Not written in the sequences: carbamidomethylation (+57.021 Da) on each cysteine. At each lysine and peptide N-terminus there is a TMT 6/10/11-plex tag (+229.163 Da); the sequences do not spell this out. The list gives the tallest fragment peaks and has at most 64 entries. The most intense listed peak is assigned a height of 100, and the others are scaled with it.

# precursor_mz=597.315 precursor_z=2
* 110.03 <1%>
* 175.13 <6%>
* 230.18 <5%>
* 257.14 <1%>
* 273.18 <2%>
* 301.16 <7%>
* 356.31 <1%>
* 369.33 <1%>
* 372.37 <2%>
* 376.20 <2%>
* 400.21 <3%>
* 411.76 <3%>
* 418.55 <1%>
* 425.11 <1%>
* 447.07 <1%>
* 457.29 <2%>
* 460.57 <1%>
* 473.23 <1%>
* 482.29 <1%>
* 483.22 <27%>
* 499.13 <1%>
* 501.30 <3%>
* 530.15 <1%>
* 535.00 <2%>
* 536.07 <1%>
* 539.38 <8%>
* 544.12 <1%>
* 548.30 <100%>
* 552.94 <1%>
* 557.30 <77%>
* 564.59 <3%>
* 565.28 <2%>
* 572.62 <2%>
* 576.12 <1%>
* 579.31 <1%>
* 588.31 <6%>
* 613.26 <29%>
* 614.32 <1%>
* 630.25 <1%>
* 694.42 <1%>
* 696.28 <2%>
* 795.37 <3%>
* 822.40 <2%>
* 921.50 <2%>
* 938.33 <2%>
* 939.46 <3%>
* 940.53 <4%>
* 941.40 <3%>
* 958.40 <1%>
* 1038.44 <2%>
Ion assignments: {"175.13": "y1 +R", "613.26": "y5", "301.16": "b1 +A", "400.21": "b2 +V", "696.28": "y6-H3PO4", "795.37": "y7-H3PO4", "483.22": "b3-H3PO4", "694.42": "b5-H3PO4", "822.40": "b6-H3PO4", "921.50": "b7-H3PO4", "273.18": "a1", "548.30": "prec-H3PO4++", "588.31": "prec-H2O++", "614.32": "y5 isotope"}
Possible identities:
1. AVT[Phospho]PNQVR - 0.99
Mods: phosphorylation on T3 | Monoisotopic mass: 1192.6168 Da | Source protein: [F-actin]-monooxygenase MICAL1 (MICAL1, Q8TDZ2) | Residues: 473-480 | Residues the ladder does not order: P4-V7

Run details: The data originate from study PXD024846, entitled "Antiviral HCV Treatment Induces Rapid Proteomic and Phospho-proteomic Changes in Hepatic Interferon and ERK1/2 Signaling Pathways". The sample is from Homo sapiens. The sample: material: liver biopsy; clinical group: chronic hepatitis C virus infection; treatment: before and after direct-acting antiviral therapy mixed in TMT plex. Acquisition instrument: Orbitrap Fusion. Fragment masses are of low resolution, good to about 0.5 m/z.